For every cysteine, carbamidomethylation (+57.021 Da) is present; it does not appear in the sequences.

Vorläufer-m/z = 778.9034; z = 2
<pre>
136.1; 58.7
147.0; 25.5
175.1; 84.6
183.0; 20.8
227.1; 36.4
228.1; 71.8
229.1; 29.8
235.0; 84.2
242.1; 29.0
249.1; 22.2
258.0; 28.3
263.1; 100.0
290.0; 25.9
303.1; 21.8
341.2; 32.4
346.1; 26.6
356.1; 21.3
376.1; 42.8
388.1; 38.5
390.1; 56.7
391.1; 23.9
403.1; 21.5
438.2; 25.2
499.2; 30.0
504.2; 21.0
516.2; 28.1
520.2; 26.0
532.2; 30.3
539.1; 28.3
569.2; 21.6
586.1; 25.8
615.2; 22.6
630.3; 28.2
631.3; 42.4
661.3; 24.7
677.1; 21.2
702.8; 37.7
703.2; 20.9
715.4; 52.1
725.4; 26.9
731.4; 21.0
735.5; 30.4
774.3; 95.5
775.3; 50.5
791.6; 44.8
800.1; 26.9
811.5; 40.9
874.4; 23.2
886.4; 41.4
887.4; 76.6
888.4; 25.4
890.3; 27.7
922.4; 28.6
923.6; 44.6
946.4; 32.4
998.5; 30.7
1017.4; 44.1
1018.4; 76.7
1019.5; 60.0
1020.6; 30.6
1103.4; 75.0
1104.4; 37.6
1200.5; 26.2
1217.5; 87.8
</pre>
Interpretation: FDLYPEYLQLQK
Conf.: 0.99
Competing matches: nothing close
Elemental formula: C75H109N15O21 | Theoretical neutral mass: 1555.7922 Da | Precursor error: +0.0 ppm | Measured neutral mass: 1555.792 Da | Order not fixed by the main ion series: F1-D2, P5-L8, L10-Q11
Fragment ions: y1+ +K at 147.0, y3+ +LQ at 388.1, y4+ +Q at 516.2, y8+ at 1018.4, b2+ +FD at 263.1, b3+ +L at 376.1, b4+ +Y at 539.1, y2-NH3+ at 258.0, y4-NH3+ at 499.2, a2+ at 235.0, Imm-Y at 136.1, y8+ isotope at 1019.5

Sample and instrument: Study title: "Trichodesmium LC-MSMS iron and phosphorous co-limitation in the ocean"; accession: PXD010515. In terms of species, the sample is from Trichodesmium erythraeum IMS101. Digestion: trypsin. Data acquired on Orbitrap Fusion. Fragment m/z values are accurate only to about 0.5.